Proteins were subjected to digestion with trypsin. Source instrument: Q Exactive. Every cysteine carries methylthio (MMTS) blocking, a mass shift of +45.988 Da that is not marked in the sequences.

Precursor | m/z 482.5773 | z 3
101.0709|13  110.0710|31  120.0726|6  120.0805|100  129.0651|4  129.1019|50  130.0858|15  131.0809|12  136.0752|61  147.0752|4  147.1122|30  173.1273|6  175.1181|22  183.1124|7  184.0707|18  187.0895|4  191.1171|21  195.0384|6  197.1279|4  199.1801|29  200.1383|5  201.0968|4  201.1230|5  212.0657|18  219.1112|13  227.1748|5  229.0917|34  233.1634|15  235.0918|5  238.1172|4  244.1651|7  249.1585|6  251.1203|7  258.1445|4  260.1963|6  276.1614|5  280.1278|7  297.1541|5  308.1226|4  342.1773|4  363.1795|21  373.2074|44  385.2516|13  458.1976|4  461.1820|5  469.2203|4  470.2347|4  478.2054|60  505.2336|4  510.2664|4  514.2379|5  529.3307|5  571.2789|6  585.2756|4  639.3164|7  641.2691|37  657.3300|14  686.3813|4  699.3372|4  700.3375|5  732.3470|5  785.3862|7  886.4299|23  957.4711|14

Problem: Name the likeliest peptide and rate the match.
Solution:
  NNIFATQFHPEK, probability 0.99

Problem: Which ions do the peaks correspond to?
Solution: 101.0709 [immonium Q] | 110.0710 [immonium H] | 120.0805 [immonium F] | 129.1019 [y1-H2O+] | 130.0858 [y1-NH3+] | 147.1122 [y1+] | 201.0968 [a2+] | 212.0657 [b2-NH3+] | 229.0917 [b2+] | 258.1445 [y2-H2O+] | 342.1773 [b3+] | 373.2074 [y3+] | 470.2347 [y8-H2O++] | 510.2664 [y4+] | 514.2379 [int(TQFH)] | 639.3164 [y5-H2O+] | 657.3300 [y5+] | 785.3862 [y6+] | 886.4299 [y7+] | 957.4711 [y8+]

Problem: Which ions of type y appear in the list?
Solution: y1, y3, y4, y5, y6, y7 and y8.